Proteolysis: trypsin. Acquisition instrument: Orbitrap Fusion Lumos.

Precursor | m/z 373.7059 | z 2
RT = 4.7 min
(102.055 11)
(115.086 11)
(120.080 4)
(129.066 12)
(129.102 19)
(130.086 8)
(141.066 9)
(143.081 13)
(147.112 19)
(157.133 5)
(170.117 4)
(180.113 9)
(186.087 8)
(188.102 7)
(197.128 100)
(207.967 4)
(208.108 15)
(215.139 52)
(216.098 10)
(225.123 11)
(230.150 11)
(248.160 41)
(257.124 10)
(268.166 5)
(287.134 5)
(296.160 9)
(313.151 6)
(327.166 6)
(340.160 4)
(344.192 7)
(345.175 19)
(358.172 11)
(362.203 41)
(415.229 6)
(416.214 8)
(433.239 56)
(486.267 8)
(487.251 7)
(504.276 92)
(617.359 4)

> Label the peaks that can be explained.
147.112 (y1 +K), 248.160 (y2 +T), 433.239 (y4 +QG), 504.276 (y5 +A), 617.359 (y6 +L), 129.102 (y1-18), 130.086 (y1-17), 230.150 (y2-18), 415.229 (y4-18), 416.214 (y4-17), 486.267 (y5-18), 487.251 (y5-17), 225.123 (b2-18), 296.160 (b3-18), 102.055 (a1), 215.139 (a2), 186.087 (int. QG), 257.124 (int. AQG), 287.134 (int. QGT), 358.172 (int. AQGT)

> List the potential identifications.
ELAQGTK (very high, 98%)